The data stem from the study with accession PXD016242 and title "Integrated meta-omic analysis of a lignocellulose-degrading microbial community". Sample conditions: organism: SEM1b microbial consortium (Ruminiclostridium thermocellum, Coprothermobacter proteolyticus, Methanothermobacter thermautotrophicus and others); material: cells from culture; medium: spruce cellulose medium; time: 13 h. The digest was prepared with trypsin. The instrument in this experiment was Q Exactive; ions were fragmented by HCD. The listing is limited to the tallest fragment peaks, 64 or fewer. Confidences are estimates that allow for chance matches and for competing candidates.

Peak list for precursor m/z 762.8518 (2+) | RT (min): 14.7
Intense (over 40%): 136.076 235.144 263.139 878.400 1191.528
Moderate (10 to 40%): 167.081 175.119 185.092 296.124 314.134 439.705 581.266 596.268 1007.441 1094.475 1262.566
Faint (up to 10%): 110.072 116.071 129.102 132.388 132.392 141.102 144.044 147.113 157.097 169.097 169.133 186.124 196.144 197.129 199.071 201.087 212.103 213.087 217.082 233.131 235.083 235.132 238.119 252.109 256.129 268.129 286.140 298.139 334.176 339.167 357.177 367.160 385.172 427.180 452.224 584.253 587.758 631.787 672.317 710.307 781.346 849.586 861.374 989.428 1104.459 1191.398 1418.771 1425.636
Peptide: VYAPSEPAEEYNR
Confidence: 0.99
Modifications: none
Molecular formula: C67H97N17O24
Calculated monoisotopic mass: 1523.6892 Da
Mass error: -0.1 ppm
Share of listed intensity explained: 89%
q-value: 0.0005
Source protein: Beta-lactamase superfamily hydrolase (Cthe_3155, A3DK71)
Taxon: Acetivibrio thermocellus
Measured neutral mass: 1523.689 Da
Residues the ladder does not order: Y11-N12
Peak labels:
- 136.076: immonium Y
- 141.102: internal AP-CO
- 157.097: internal PS-CO
- 167.081: internal PS-H2O
- 169.097: internal AP
- 175.119: y1
- 185.092: internal PS
- 199.071: internal SE-H2O
- 201.087: internal AE
- 217.082: internal SE
- 235.144: a2
- 238.119: internal APS-H2O
- 256.129: internal APS
- 263.139: b2
- 296.124: internal PSE-H2O
- 298.139: internal EPA
- 314.134: internal PSE
- 334.176: b3
- 385.172: internal APSE
- 427.180: internal EPAE
- 439.705: y7²⁺
- 452.224: y3
- 581.266: y4
- 587.758: y10-NH3²⁺
- 596.268: y10²⁺
- 631.787: y11²⁺
- 710.307: y5
- 781.346: y6
- 861.374: y7-NH3
- 878.400: y7
- 989.428: y8-H2O
- 1007.441: y8
- 1094.475: y9
- 1191.528: y10
- 1262.566: y11
- 1425.636: y12